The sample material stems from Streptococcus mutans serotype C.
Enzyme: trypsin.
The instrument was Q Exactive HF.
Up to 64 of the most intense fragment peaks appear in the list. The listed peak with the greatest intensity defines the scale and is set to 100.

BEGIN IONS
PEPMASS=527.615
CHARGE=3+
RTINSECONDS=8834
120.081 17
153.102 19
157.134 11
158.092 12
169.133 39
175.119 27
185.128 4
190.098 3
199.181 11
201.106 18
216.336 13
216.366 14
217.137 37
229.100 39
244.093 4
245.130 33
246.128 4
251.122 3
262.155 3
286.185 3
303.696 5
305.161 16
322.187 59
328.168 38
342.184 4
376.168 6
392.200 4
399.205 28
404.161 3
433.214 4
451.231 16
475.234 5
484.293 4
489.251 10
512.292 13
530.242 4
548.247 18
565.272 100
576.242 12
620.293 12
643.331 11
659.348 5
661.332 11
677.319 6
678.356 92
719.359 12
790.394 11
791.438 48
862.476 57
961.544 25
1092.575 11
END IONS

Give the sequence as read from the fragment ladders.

The precursor ion (m/z 527.615, charge 3+) has a neutral mass of 1579.823 Da.

y ladder from the C-terminus, baseline water + proton = 19.018:
y1 175.119: +156.101 = R
y2 322.187: +147.068 = F
y3 451.231: +129.044 = E
y4 565.272: +114.041 = N
y5 678.356: +113.084 = L/I
y6 791.438: +113.082 = L/I
y7 862.476: +71.038 = A
y8 961.544: +99.068 = V
y9 1092.575: +131.031 = M
From: last y ion; to: whole peptide (MH+); difference: 488.26 = a stretch of undetermined residues

The b series goes from the N-terminus, and its starting value is a proton (1.007):
b2 245.130: +244.123 = maybe F + P, or L/I + M; order not shown
b3 392.200: +147.070 = F
b4 489.251: +97.051 = P
b5 620.293: +131.042 = M
b6 719.359: +99.066 = V
b7 790.394: +71.035 = A

Putting the steps together: (244.123 Da)FPMVALLNEFR. This is not a full sequence. I and L are not distinguished.

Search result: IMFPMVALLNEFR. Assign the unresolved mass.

- IM: calculated 244.125, observed 244.123
The peptide's calculated mass is 1579.825 Da.

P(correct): 0.99
Ion assignments: 120.081: immonium F, 157.134: int. AL-28, 158.092: y(1)-17, 175.119: y(1), 185.128: int. AL, 201.106: int. PM-28, 217.137: a(2), 229.100: int. PM, 244.093: int. NE, 245.130: b(2), 305.161: y(2)-17, 322.187: y(2), 328.168: int. PMV, 376.168: int. MFP, 392.200: b(3), 399.205: int. PMVA, 433.214: y(3)-18, 451.231: y(3), 475.234: int. FPMV, 489.251: b(4), 512.292: int. PMVAL, 548.247: y(4)-17, 565.272: y(4), 620.293: b(5), 661.332: y(5)-17, 678.356: y(5), 719.359: b(6), 790.394: b(7), 791.438: y(6), 862.476: y(7), 961.544: y(8), 1092.575: y(9)